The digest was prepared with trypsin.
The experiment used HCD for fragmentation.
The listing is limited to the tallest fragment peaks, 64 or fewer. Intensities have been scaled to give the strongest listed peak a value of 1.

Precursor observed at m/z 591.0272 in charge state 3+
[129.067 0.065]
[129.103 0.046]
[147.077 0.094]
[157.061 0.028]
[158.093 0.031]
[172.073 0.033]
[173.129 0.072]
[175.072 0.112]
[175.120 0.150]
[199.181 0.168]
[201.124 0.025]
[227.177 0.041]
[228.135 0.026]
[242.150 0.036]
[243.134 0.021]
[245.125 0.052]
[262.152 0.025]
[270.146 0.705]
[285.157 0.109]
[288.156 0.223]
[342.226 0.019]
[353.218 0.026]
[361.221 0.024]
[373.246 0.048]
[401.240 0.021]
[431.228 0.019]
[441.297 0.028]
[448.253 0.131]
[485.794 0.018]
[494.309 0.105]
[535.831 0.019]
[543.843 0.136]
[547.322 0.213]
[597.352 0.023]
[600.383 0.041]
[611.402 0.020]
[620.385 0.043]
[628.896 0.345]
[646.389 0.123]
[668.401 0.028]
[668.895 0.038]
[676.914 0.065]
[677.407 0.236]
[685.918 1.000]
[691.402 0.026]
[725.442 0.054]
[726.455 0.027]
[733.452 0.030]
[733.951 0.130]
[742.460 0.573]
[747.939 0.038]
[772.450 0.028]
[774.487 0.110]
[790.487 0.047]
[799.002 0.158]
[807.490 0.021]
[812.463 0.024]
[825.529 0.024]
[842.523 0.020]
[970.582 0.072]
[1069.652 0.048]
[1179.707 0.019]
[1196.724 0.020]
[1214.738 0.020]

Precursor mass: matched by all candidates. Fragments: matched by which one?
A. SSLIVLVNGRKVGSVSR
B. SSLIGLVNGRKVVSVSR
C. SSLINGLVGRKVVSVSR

C (SSLINGLVGRKVVSVSR). Matched b and y fragment ions: 11 for A, 15 for B and 18 for C.

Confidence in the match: 99%
Peak identities: 175.12 [y1], 262.15 [y2], 361.22 [y3], 448.25 [y4], 547.32 [y5], 646.39 [y6], 774.49 [y7], 494.31 [y9(2+)], 543.84 [y10(2+)], 600.38 [y11(2+)], 628.90 [y12(2+)], 685.92 [y13(2+)], 742.46 [y14(2+)], 799.00 [y15(2+)], 842.52 [y16(2+)], 175.07 [b2], 288.16 [b3], 401.24 [b4], 158.09 [y1-NH3], 245.13 [y2-NH3], 431.23 [y4-NH3], 970.58 [y9-NH3], 485.79 [y9-NH3(2+)], 1069.65 [y10-NH3], 620.39 [y12-NH3(2+)], 676.91 [y13-H2O(2+)], 677.41 [y13-NH3(2+)], 733.45 [y14-H2O(2+)], 733.95 [y14-NH3(2+)], 790.49 [y15-NH3(2+)], 157.06 [b2-H2O], 270.15 [b3-H2O], 147.08 [a2], 373.25 [a4], 172.07 [int(NG)], 173.13 [int(SL-CO)], 199.18 [int(LI-CO)], 201.12 [int(SL)], 227.18 [int(LI)], 228.14 [int(IN)], 285.16 [int(ING)], 342.23 [int(GRK)], 441.30 [int(VGRK)]